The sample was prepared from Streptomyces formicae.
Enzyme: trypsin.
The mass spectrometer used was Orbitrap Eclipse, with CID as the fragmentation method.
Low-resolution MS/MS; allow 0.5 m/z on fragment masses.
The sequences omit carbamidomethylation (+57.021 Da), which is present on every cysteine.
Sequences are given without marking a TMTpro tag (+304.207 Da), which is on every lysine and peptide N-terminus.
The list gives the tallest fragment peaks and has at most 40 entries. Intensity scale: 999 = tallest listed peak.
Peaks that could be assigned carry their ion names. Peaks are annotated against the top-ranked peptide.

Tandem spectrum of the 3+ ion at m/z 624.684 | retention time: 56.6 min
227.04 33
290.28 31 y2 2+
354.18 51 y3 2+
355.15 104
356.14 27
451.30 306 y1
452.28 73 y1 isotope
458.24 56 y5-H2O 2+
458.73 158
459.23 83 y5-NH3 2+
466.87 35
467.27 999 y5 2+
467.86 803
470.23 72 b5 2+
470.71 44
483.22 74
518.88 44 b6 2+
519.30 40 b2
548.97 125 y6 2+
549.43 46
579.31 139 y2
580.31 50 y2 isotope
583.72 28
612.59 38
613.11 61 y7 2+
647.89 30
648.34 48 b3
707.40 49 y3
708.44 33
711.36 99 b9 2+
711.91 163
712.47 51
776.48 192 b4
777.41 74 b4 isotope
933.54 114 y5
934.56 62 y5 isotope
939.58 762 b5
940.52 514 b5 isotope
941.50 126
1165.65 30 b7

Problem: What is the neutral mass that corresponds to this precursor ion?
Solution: 1871.030 Da = 3 × (m/z − 1.00728).

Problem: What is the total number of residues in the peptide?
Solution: 10 residues.

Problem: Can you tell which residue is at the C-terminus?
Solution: The residue is lysine (K).

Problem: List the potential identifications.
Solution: LTEQYPEQQK
P(correct): 99%

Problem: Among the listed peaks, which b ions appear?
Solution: b2, b3, b4, b5, b6, b7 and b9.

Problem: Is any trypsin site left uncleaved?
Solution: Missed cleavages: none.

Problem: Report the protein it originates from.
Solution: NADH-quinone oxidoreductase subunit I (nuoI, A0A291QE48), residues 55 to 64.